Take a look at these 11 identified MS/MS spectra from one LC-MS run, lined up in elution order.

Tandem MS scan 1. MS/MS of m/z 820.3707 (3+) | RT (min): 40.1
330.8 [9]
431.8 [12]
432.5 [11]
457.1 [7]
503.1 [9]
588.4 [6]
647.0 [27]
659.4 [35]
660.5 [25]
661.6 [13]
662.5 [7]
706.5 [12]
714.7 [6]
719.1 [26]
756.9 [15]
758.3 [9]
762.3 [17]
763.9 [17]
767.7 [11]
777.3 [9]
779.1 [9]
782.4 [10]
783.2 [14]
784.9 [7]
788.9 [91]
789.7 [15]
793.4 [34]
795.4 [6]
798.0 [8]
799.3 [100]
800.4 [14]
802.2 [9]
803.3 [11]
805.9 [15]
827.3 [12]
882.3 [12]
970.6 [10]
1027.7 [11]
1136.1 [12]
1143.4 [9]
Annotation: y(3)++ at 330.8, y(5)++ at 431.8, b(4)-H2O or b(9)++ at 503.1, y(13)-H2O+++ at 588.4, y(9)++ at 659.4, y(10)-H2O++ or y(17)+++ at 719.1, b(14)++ at 799.3, y(12)++ at 827.3, y(16)++ at 1027.7, b(18)++ at 1143.4
Proposed sequence: (ac)-M(ox)DTDSAQPTHPQDDSDK(tmt)QR
How sure: 0.90
Elemental formula: C95[13C]4H156N29[15N]O41S; Precursor error: +1.3 ppm; Intensity explained: 33%; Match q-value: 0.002

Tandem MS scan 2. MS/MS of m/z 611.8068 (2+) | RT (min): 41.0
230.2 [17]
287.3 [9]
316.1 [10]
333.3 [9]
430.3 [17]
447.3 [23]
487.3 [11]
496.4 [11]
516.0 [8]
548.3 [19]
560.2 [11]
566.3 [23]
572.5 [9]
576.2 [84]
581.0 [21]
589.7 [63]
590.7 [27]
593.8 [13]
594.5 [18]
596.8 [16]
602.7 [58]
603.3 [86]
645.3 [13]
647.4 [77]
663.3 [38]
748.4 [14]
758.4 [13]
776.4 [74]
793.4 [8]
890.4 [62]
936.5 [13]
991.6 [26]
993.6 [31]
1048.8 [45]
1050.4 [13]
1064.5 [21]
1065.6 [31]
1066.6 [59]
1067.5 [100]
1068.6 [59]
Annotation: b(1) at 287.3, y(3)-NH3 at 316.1, y(3) at 333.3, y(4)-NH3 or b(2)-NH3 at 430.3, b(2) or y(4) at 447.3, a(3) at 548.3, y(5) at 560.2, b(3) at 576.2, p-H2O++ at 602.7, b(4)-H2O at 645.3, y(6) at 647.4, b(4) at 663.3, a(5) at 748.4, b(5)-H2O or y(7)-H2O at 758.4, y(7) at 776.4, b(6) at 890.4, y(8) at 936.5, b(7) at 991.6
Proposed sequence: (tmt)-GC(cam)ESLNTGR
How sure: 0.99
Elemental formula: C45[13C]4H84N15[15N]O18S; Precursor error: +1.3 ppm; Intensity explained: 45%; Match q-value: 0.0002

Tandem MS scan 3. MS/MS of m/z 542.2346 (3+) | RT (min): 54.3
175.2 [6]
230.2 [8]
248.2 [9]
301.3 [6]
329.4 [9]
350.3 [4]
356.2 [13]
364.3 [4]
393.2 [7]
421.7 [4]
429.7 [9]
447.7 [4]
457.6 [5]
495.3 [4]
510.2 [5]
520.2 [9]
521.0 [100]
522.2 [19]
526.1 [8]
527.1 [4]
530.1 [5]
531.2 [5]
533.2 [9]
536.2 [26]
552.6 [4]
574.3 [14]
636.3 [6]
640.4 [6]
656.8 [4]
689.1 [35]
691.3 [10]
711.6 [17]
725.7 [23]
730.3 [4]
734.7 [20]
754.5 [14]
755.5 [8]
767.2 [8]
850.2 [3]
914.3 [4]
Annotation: y(1) at 175.2, b(4)++ at 356.2, b(5)++ at 429.7, y(7)++ at 457.6, b(6)++ at 495.3, y(4) at 521.0, y(4) M+1 at 522.2, y(8)++ at 526.1, p-H2O+++ at 536.2, b(3) at 574.3, y(5) at 636.3, b(9)-NH3++ at 689.1, b(4) at 711.6, b(10)++ at 725.7, y(6) at 767.2, y(7) at 914.3
Proposed sequence: (tmt)-NMVHM(ox)MDEC(cam)GR
How sure: 0.85
Next best: (tmt)-NMVHMM(ox)DEC(cam)GR (confidence 0.10)
The peaks do not settle the modification site.
Elemental formula: C60[13C]4H106N19[15N]O21S4; Precursor error: -0.6 ppm; Intensity explained: 64%

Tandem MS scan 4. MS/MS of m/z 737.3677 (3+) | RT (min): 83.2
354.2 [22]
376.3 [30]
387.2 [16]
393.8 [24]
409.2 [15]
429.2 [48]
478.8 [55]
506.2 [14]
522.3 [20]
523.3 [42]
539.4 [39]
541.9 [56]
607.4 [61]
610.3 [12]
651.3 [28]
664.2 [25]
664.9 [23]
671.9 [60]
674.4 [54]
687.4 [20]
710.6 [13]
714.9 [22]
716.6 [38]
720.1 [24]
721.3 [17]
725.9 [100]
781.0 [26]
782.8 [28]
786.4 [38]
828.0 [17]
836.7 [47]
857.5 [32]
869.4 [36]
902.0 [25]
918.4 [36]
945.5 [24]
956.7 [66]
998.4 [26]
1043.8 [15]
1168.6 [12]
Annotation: y(1) at 376.3, y(2) at 539.4, y(3) at 610.3, b(11)++ at 714.9, y(5) at 782.8, b(14)++ at 836.7, b(15)++ at 918.4
Proposed sequence: (tmt)-QWDPNANSNATGDAYK(tmt)
How sure: 0.90
Elemental formula: C90[13C]8H146N24[15N]2O32; Precursor error: +0.3 ppm; Intensity explained: 16%; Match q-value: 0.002

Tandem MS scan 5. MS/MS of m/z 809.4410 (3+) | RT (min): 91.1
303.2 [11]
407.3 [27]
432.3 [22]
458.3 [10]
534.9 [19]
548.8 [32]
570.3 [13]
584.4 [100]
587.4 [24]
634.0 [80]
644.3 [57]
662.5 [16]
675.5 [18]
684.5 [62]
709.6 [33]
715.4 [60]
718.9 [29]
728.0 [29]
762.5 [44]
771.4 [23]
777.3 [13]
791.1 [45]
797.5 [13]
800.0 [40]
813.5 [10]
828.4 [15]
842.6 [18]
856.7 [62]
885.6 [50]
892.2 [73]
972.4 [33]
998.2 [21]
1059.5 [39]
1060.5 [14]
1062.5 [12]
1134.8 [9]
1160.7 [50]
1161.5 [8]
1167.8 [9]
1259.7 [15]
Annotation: y(2) at 303.2, b(3)++ at 407.3, y(3) at 432.3, b(5)++ at 548.8, b(6)++ at 584.4, b(1) at 587.4, b(7)++ at 634.0, y(5) at 644.3, b(2) at 684.5, y(6) at 715.4, b(9)-H2O++ at 718.9, b(9)++ at 728.0, b(10)-H2O++ at 762.5, b(10)++ at 771.4, b(11)-H2O++ at 791.1, b(11)++ at 800.0, b(3) at 813.5, y(7) at 828.4, b(12)++ at 856.7, y(8) at 885.6, b(13)++ at 892.2, y(9) at 972.4, b(15)++ at 998.2, y(10) at 1059.5, y(10) M+1 at 1060.5, b(16)++ at 1062.5, y(11) at 1160.7, y(11) M+1 at 1161.5, b(6) at 1167.8, y(12) at 1259.7
Proposed sequence: (tmt)-K(tmt)PEPWAVTSSGIAPDEQR
How sure: 0.99
Elemental formula: C102[13C]8H174N26[15N]2O33; Precursor error: +0.2 ppm; Intensity explained: 87%; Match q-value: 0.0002

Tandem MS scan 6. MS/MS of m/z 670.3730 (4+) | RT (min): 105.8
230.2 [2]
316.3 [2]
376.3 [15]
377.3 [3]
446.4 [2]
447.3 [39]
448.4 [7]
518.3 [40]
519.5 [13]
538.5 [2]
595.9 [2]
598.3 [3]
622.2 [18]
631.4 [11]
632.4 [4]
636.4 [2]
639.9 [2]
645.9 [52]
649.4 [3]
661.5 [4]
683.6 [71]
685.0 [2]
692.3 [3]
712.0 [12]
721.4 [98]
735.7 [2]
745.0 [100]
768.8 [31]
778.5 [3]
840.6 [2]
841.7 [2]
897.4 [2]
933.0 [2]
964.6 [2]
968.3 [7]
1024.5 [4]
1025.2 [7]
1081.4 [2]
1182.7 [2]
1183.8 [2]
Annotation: y(1) at 376.3, y(1) M+1 at 377.3, y(2) at 447.3, y(2) M+1 at 448.4, y(3) at 518.3, y(3) M+1 at 519.5, b(14)+++ at 622.2, y(4) at 631.4, y(4) M+1 at 632.4, b(15)+++ or b(9)++ at 645.9, b(16)+++ at 683.6, b(17)+++ at 721.4, b(18)+++ at 745.0, b(19)+++ at 768.8, b(12)++ at 840.6, b(15)++ at 968.3, b(16)++ at 1024.5, b(17)++ at 1081.4
Proposed sequence: (tmt)-TLAENEQFQDHHLAALLAAK(tmt)
How sure: 0.90
Elemental formula: C114[13C]8H194N30[15N]2O35; Precursor error: +1.3 ppm; Intensity explained: 89%; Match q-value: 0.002

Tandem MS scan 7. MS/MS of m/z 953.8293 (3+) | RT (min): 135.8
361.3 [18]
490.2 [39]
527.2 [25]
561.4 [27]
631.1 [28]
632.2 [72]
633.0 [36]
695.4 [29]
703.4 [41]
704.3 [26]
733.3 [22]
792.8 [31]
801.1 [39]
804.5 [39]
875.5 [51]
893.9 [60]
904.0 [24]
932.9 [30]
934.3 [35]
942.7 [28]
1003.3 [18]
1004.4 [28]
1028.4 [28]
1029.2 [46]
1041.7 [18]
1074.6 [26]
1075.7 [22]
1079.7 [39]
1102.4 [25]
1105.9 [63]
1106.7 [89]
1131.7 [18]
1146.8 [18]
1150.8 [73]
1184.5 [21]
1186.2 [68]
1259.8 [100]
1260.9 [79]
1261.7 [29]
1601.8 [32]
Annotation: y(3) at 361.3, y(4) at 490.2, y(5) at 561.4, y(6) at 632.2, y(6) M+1 at 633.0, y(7) at 703.4, y(17)++ at 801.1, y(8) at 804.5, y(9) at 875.5, b(17)++ at 893.9, y(10) at 1003.3, b(20)++ at 1028.4, y(11) at 1074.6, y(11) M+1 at 1075.7, b(9) at 1131.7, b(11) at 1259.8, b(11) M+1 at 1260.9, b(15) at 1601.8
Proposed sequence: (tmt)-SPAFLSLGEGAPSSALAAQATAAAEEGR
How sure: 0.90
Elemental formula: C120[13C]4H200N33[15N]O43; Precursor error: +1.7 ppm; Intensity explained: 48%; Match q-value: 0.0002

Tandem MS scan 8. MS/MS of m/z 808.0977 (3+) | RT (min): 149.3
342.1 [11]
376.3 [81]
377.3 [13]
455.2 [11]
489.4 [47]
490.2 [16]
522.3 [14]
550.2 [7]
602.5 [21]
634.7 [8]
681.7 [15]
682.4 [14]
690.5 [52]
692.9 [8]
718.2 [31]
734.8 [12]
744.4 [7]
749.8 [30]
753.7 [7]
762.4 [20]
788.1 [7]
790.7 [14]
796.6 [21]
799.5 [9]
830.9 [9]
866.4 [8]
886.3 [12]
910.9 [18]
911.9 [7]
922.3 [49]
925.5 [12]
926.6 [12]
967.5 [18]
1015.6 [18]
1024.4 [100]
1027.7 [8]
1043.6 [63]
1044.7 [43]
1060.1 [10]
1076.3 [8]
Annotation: y(1) at 376.3, y(1) M+1 at 377.3, y(2) at 489.4, y(2) M+1 at 490.2, b(8)++ at 522.3, y(3) at 602.5, y(9)++ at 690.5, b(11)++ at 692.9, b(5) at 718.2, y(4)-H2O at 744.4, b(12)++ at 749.8, y(4) at 762.4, b(13)++ at 830.9, b(14)++ at 910.9, y(5) at 925.5, b(7)-H2O at 926.6, b(15)++ at 967.5, b(16)++ at 1024.4, b(8) at 1043.6, b(8) M+1 at 1044.7
Proposed sequence: (tmt)-VNGM(ox)APEVPEDIYC(cam)LIK(tmt)
How sure: 0.90
Elemental formula: C102[13C]8H178N22[15N]2O32S2; Precursor error: +1.0 ppm; Intensity explained: 71%; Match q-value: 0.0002

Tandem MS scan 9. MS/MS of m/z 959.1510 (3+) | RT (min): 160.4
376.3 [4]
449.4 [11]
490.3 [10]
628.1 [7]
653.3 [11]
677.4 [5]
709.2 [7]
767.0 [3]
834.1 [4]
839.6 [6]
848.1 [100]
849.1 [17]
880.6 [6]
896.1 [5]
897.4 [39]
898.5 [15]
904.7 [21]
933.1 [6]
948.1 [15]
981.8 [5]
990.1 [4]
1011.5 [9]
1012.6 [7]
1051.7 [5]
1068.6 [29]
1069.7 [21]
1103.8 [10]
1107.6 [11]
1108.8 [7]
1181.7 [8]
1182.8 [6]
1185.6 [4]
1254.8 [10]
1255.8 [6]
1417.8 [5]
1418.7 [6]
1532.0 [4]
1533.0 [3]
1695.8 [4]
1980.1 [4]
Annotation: y(1) at 376.3, y(5)++ at 449.4, y(2) at 490.3, y(3) at 653.3, b(4) at 677.4, b(12)++ at 848.1, y(5)-NH3 at 880.6, y(5) at 897.4, y(5) M+1 at 898.5, b(13)++ at 904.7, b(15)++ at 990.1, y(6) at 1011.5, y(6) M+1 at 1012.6, y(7) at 1068.6, y(7) M+1 at 1069.7, b(8) at 1107.6, b(8) M+1 at 1108.8, y(8) at 1181.7, y(8) M+1 at 1182.8, b(9) at 1254.8, b(9) M+1 at 1255.8, b(10) at 1417.8
Proposed sequence: (tmt)-YNGIDDSLFYNYIGNPFYNK(tmt)
How sure: 0.99
Elemental formula: C130[13C]8H193N27[15N]2O38; Precursor error: +1.4 ppm; Intensity explained: 75%; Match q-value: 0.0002

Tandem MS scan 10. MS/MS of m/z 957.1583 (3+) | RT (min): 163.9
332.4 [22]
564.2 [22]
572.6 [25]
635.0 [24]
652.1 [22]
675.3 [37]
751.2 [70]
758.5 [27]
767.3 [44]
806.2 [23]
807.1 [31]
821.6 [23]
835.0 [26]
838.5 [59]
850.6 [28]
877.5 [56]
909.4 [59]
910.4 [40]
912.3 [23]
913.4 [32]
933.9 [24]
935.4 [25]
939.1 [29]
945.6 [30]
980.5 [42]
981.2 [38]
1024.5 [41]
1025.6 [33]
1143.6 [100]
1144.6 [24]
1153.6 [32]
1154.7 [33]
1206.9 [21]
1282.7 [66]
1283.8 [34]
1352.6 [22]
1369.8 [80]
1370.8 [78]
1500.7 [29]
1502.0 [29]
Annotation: y(10)++ or y(15)+++ at 572.6, b(4) at 675.3, y(13)++ at 751.2, y(6) at 767.3, y(7) at 838.5, b(6) at 877.5, y(8) at 909.4, y(8) M+1 at 910.4, b(14)++ at 945.6, y(9) at 980.5, b(7) at 1024.5, b(7) M+1 at 1025.6, y(10) at 1143.6, y(10) M+1 at 1144.6, b(8) at 1153.6, b(9) at 1282.7, b(9) M+1 at 1283.8, b(10)-NH3 at 1352.6, b(10) at 1369.8, b(10) M+1 at 1370.8, y(13) at 1500.7
Proposed sequence: (tmt)-GLFQMAFEESPFLYAAADQVHLR
How sure: 0.99
Elemental formula: C130[13C]4H198N31[15N]O36S; Precursor error: +2.1 ppm; Intensity explained: 67%; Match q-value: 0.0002

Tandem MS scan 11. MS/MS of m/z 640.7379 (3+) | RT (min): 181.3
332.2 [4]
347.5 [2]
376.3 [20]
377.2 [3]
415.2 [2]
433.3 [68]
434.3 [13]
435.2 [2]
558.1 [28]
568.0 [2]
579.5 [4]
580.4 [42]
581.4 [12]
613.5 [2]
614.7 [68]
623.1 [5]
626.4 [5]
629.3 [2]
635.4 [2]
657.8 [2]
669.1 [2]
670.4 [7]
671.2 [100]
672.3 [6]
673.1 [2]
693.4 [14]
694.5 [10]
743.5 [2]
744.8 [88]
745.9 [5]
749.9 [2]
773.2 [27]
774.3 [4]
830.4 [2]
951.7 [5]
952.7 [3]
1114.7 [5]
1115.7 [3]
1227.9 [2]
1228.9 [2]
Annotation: y(1) at 376.3, y(1) M+1 at 377.2, y(2)-H2O at 415.2, y(2) at 433.3, y(2) M+1 at 434.3, b(8)++ at 558.1, y(3) at 580.4, y(3) M+1 at 581.4, b(9)++ at 614.7, b(4) at 626.4, b(10)++ at 671.2, y(4) at 693.4, b(11)++ at 744.8, b(12)++ at 773.2, b(7) at 951.7, b(7) M+1 at 952.7, b(8) at 1114.7, b(8) M+1 at 1115.7, b(9) at 1227.9
Proposed sequence: (tmt)-LVIAPLDYIIFGK(tmt)
How sure: 0.99
Elemental formula: C89[13C]8H156N16[15N]2O21; Precursor error: +0.9 ppm; Intensity explained: 88%; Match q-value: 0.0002

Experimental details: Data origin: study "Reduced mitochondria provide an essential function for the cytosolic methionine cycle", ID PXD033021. The sample analysed here came from Paratrimastix pyriformis. Digestion protease: trypsin. Recorded with CID fragmentation (instrument: Orbitrap Fusion). Expect fragment mass errors of up to 0.5 m/z.